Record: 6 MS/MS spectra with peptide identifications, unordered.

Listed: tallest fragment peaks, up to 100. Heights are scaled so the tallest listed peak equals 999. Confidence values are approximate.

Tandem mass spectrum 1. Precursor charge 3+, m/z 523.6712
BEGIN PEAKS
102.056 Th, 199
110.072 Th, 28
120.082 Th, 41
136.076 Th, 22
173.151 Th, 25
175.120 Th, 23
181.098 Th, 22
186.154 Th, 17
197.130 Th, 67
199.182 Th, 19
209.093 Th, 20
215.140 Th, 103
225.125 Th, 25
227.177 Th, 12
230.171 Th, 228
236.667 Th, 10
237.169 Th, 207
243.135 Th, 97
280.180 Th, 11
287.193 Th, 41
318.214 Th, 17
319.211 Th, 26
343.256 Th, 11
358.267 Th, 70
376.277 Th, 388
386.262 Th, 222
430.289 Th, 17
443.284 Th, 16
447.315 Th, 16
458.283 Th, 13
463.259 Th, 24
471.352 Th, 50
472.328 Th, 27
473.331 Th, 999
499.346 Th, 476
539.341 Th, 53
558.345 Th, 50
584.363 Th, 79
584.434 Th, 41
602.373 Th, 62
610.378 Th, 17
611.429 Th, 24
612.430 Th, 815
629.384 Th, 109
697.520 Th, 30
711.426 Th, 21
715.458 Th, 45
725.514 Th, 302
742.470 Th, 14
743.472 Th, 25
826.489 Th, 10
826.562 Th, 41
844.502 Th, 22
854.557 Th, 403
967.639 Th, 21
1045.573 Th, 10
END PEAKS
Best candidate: [+229.1629]-GVILIELEPK[+229.1629]
Assignment confidence: 99%
Peak labels:
102.056	imm(E)
199.182	int(IL-28)
215.140	int(IE-28)
225.125	int(IE-18)
227.177	int(IL)
230.171	whole tag
237.169	y2(2+)
243.135	int(IE)
287.193	b1
358.267	a2
376.277	y1
386.262	b2
471.352	a3
473.331	y2
499.346	b3
584.363	y3-18
584.434	a4
602.373	y3
612.430	b4
697.520	a5
715.458	y4
725.514	b5
826.489	y5-18
826.562	a6
844.502	y5
854.557	b6
967.639	b7

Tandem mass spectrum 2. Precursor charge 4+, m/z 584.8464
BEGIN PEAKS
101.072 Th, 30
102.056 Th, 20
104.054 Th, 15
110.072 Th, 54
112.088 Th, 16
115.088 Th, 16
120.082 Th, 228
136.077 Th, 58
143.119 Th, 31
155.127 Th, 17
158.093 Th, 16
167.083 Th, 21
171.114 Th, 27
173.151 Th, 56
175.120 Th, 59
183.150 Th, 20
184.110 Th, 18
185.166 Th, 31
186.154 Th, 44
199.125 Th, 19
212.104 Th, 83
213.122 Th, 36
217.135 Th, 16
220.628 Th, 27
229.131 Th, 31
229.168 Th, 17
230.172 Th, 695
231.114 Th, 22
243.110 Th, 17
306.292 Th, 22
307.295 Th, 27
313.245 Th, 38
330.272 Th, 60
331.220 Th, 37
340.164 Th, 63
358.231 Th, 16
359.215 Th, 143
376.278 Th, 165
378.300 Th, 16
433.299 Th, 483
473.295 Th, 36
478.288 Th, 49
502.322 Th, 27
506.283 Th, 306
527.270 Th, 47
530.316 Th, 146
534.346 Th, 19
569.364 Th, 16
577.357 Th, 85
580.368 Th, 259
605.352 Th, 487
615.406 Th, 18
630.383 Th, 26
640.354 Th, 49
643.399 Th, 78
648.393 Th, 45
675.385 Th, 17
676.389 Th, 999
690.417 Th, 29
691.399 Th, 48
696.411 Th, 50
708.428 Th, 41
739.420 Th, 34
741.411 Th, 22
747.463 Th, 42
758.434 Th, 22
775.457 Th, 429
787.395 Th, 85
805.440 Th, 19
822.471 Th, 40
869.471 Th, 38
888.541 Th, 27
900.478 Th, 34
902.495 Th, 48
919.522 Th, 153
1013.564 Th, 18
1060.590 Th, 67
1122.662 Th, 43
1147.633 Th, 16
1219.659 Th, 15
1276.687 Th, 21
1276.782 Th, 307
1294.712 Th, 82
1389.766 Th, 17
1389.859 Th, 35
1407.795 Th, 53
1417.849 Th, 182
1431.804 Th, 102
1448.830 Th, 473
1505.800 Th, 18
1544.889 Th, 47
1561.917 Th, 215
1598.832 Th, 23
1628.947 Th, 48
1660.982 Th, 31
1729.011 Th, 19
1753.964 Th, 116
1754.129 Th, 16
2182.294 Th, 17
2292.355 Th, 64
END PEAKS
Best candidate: [+229.1629]-EFVAVLGDK[+229.1629]PNQFGK[+229.1629]
Assignment confidence: 99%
Peak labels:
101.072	imm(Q)
102.056	imm(E)
120.082	imm(F)
143.119	int(VA-28)
171.114	int(VA)
184.110	int(PN-28)
212.104	int(PN)
230.172	whole tag
243.110	int(NQ)
331.220	a1
340.164	int(PNQ)
359.215	b1
376.278	y1
433.299	y2
473.295	int(DK[+229.1629])
478.288	a2
506.283	b2
530.316	int(GDK[+229.1629])
569.364	int(K[+229.1629]PN)
577.357	a3
580.368	y3
605.352	b3
630.383	y7-17(2+)
643.399	int(LGDK[+229.1629])
648.393	a4
676.389	b4
690.417	y4-18
691.399	y4-17
696.411	y8(2+)
708.428	y4
747.463	a5
775.457	b5
805.440	y5-17
822.471	y5
888.541	b6
902.495	y6-17
919.522	y6
1060.590	b8
1276.782	y7
1389.859	a9
1417.849	b9
1431.804	y9-17
1448.830	y9
1544.889	y10-17
1561.917	y10
1628.947	b11
1660.982	y11

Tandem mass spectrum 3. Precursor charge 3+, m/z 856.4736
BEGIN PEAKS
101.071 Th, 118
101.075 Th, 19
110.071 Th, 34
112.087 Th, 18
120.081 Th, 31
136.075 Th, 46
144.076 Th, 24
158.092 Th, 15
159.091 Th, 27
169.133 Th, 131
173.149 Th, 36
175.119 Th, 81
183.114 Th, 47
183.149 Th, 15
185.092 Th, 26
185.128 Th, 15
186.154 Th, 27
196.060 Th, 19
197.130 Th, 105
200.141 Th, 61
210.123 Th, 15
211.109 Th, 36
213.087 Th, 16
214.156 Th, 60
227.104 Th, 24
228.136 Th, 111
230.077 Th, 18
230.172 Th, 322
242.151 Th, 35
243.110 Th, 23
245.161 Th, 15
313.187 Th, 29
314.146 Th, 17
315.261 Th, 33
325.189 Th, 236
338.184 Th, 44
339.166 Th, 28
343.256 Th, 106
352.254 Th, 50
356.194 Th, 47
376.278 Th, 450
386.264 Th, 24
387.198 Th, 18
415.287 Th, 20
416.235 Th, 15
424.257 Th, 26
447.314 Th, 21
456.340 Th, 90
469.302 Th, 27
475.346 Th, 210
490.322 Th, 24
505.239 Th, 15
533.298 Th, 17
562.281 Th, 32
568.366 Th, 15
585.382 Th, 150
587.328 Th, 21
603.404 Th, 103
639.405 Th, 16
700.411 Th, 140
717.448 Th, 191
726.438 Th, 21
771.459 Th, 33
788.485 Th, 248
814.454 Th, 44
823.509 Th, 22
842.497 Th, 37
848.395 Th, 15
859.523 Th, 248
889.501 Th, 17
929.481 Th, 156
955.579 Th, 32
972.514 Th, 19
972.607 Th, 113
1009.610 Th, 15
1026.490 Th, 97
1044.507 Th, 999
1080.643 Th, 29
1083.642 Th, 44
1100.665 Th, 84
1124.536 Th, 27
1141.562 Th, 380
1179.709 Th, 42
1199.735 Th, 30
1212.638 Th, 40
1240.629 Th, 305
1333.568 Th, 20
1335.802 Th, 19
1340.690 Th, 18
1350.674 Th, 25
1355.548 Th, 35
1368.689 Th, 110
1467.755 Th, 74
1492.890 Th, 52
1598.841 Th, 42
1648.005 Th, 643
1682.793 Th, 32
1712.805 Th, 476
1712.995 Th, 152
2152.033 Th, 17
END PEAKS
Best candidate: [+229.1629]-LLEDNDDPVQVQLAANQVK[+229.1629]
Assignment confidence: 99%
Peak labels:
101.071	imm(Q)
169.133	int(PV-28)
185.092	int(DP-28)
185.128	int(LA)
197.130	int(PV)
200.141	int(VQ-28)
213.087	int(DP)
214.156	int(QL-28)
228.136	int(VQ)
230.077	int(DN)
230.172	whole tag
242.151	int(QL)
243.110	int(NQ)
313.187	int(QLA)
314.146	int(ANQ)
315.261	a1
325.189	int(PVQ)
343.256	b1
356.194	int(QVQ)
376.278	y1
424.257	int(PVQV)
456.340	b2
475.346	y2
585.382	b3
603.404	y3
700.411	b4
717.448	y4
771.459	y5-17
788.485	y5
814.454	b5
842.497	y6-17
859.523	y6
929.481	b6
955.579	y7-17
972.607	y7
1026.490	b7-18
1044.507	b7
1083.642	y8-17
1100.665	y8
1124.536	b8-17
1141.562	b8
1199.735	y9
1212.638	a9
1240.629	b9
1340.690	a10
1350.674	b10-18
1368.689	b10
1467.755	b11

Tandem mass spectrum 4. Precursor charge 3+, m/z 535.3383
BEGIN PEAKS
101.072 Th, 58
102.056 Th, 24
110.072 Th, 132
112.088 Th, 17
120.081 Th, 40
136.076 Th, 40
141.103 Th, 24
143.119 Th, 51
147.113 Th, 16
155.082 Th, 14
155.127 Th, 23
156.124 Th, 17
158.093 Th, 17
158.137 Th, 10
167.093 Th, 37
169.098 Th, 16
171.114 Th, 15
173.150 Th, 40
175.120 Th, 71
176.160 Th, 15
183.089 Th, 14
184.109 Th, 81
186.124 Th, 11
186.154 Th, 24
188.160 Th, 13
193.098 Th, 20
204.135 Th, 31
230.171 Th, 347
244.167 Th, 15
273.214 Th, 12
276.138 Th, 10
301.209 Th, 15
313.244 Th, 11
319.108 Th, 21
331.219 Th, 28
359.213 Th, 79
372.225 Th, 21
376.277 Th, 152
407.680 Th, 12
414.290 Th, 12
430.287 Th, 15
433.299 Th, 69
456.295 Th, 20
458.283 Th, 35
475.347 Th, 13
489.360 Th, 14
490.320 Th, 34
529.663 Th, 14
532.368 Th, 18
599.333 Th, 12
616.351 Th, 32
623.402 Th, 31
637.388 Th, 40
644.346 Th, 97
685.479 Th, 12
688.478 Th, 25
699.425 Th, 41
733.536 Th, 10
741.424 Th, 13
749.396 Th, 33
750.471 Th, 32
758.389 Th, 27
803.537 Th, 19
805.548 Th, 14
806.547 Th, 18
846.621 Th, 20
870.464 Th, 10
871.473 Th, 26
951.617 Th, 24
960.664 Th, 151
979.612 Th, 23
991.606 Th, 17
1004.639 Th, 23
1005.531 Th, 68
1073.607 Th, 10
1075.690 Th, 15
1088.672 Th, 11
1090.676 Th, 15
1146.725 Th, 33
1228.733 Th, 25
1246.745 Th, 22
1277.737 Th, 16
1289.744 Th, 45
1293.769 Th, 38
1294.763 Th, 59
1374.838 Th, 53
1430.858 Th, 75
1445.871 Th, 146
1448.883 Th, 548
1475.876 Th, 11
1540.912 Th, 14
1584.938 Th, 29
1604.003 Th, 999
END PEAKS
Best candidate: [+229.1629]-EVADNLK[+229.1629]K[+229.1629]
Assignment confidence: 99%
Peak labels:
102.056	imm(E)
230.171	whole tag
331.219	a1
359.213	b1
376.277	y1
430.287	a2
458.283	b2
529.663	parent-17(3+)
616.351	a4
623.402	y7(2+)
644.346	b4
733.536	y2
758.389	b5
846.621	y3
871.473	b6
960.664	y4
1075.690	y5
1146.725	y6
1228.733	b7
1604.003	parent

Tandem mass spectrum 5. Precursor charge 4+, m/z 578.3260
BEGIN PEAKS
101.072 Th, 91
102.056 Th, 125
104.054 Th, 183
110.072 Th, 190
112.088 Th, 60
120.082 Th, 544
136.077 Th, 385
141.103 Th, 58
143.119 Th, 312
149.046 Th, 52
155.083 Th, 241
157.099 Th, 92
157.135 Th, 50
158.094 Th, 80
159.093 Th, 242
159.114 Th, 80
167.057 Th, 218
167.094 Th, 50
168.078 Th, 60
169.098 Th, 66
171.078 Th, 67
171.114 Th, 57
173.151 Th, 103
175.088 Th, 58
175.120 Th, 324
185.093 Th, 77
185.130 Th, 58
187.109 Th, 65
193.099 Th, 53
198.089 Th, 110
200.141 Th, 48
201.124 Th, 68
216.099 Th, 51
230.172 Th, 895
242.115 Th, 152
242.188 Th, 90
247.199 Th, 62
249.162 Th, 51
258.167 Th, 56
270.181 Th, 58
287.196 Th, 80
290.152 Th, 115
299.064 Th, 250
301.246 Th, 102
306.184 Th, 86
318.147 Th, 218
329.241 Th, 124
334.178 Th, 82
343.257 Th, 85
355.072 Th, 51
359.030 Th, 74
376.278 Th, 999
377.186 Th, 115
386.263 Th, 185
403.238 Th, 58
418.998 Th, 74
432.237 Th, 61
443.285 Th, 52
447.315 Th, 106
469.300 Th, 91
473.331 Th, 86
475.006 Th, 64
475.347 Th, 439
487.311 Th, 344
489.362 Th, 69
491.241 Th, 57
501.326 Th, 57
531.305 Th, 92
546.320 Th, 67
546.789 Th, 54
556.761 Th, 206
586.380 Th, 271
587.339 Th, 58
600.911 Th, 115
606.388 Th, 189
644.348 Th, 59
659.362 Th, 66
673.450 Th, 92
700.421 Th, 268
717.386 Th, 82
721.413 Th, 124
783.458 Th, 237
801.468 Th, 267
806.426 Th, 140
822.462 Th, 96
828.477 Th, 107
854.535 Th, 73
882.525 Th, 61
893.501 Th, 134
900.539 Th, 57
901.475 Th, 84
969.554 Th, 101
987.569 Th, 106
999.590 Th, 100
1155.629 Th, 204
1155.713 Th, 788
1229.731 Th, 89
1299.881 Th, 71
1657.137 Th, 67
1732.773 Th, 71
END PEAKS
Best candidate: [+229.1629]-GVTVNTVSPGYIATDMVK[+229.1629]
Assignment confidence: 99%
Peak labels:
104.054	imm(M)
136.077	imm(Y)
230.172	whole tag
242.115	int(SPG)
287.196	b1
318.147	int(PGY)
334.178	int(GYI)
376.278	y1
386.263	b2
469.300	b3-18
475.347	y2
487.311	b3
586.380	b4
606.388	y3
700.421	b5
721.413	y4
783.458	b6-18
801.468	b6
822.462	y5
882.525	b7-18
893.501	y6
900.539	b7
969.554	b8-18
987.569	b8

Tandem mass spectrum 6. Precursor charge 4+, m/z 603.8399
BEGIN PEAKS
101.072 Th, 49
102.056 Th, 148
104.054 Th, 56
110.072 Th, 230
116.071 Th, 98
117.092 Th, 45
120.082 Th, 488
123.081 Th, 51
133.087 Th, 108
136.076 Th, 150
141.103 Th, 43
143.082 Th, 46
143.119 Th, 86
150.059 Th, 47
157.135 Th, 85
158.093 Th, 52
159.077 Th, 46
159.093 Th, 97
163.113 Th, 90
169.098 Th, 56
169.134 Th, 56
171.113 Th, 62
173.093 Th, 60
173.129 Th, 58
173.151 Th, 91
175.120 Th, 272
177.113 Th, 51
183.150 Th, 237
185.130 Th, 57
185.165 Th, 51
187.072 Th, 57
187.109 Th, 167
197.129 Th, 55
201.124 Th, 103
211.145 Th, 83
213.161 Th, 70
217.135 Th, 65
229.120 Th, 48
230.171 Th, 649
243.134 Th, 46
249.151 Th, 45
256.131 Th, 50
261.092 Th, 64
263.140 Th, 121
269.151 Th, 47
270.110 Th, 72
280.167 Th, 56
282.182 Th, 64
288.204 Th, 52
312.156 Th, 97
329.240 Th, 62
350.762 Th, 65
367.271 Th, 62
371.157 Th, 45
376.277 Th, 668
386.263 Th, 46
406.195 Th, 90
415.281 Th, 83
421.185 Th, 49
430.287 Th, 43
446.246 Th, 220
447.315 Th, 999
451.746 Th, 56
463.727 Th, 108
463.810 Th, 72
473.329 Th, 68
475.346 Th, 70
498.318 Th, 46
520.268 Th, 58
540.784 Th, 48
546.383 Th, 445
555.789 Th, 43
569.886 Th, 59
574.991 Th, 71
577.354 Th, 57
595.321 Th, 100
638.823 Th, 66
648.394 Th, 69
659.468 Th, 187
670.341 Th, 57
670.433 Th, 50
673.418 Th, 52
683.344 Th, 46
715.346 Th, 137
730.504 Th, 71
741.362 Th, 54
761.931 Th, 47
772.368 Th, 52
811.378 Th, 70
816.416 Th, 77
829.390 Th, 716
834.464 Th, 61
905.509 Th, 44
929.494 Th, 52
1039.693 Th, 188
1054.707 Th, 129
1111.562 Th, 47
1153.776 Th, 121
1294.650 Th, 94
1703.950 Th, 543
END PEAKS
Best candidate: [+229.1629]-SEPGDGGPIATTADLAALVAK[+229.1629]
Assignment confidence: 90%
Peak labels:
102.056	imm(E)
230.171	whole tag
270.110	int(PGD)
282.182	int(PIA)
376.277	y1
430.287	y2-17
446.246	b2
447.315	y2
546.383	y3
659.468	y4
715.346	b5
730.504	y5
772.368	b6
811.378	b7-18
829.390	b7
1294.650	b12-18

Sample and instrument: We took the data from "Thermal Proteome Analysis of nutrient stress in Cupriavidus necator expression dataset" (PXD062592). The sample analysed here came from Cupriavidus necator H16. Digestion: trypsin. Measurements were performed with Q Exactive as the instrument. Note that fragments of known charge are reported as if singly charged.